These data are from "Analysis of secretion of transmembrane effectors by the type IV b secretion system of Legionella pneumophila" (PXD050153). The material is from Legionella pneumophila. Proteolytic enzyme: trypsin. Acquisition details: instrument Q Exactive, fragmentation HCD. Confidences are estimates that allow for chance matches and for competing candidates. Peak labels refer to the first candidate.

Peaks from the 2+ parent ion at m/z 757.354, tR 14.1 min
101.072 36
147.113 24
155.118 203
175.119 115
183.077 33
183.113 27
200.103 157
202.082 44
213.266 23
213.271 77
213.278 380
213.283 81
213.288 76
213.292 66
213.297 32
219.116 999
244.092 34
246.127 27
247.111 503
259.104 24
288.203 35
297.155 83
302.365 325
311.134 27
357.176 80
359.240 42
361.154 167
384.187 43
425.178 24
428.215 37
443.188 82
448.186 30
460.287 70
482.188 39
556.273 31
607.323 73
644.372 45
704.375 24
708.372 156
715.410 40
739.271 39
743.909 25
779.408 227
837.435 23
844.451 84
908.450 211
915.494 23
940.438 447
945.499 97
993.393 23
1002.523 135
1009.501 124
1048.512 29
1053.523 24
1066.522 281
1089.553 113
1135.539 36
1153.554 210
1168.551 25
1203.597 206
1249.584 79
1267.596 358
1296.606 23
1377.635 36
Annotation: 175.119 y1+ +R, 288.203 y2+ +I, 359.240 y3+ +A, 460.287 y4+ +T, 607.323 y5+ +M(+15.99), 708.372 y6+ +T, 779.408 y7+ +A, 908.450 y8+ +E, 1009.501 y9+ +T, 1066.522 y10+ +G, 1153.554 y11+ +S, 1267.596 y12+ +N, 247.111 b2+ +M(+15.99)V, 361.154 b3+ +N, 448.186 b4+ +S, 644.372 y6-CH4SO+, 715.410 y7-CH4SO+, 844.451 y8-CH4SO+, 945.499 y9-CH4SO+, 1002.523 y10-CH4SO+, 1048.512 y10-H2O+, 1089.553 y11-CH4SO+, 1135.539 y11-H2O+, 1203.597 y12-CH4SO+, 1249.584 y12-H2O+, 183.113 b2-CH4SO+, 297.155 b3-CH4SO+, 384.187 b4-CH4SO+, 219.116 a2+, 202.082 internal NS, 259.104 internal NSG
Sequences that fit:
#1 M(+15.99)VNSGTEATM(+15.99)TAIR (prob. 0.99)
Modifications: oxidation on M1 and oxidation on M10
Chemical formula: C59H104N18O24S2
Calculated monoisotopic mass: 1512.6912 Da
Intensity explained: 64%
From protein: Glutamate-1-semialdehyde 2,1-aminomutase (hemL, Q5ZVA6)
Residues: 111-124
Measured neutral mass: 1512.693 Da
Order not shown by the fragments: M1-V2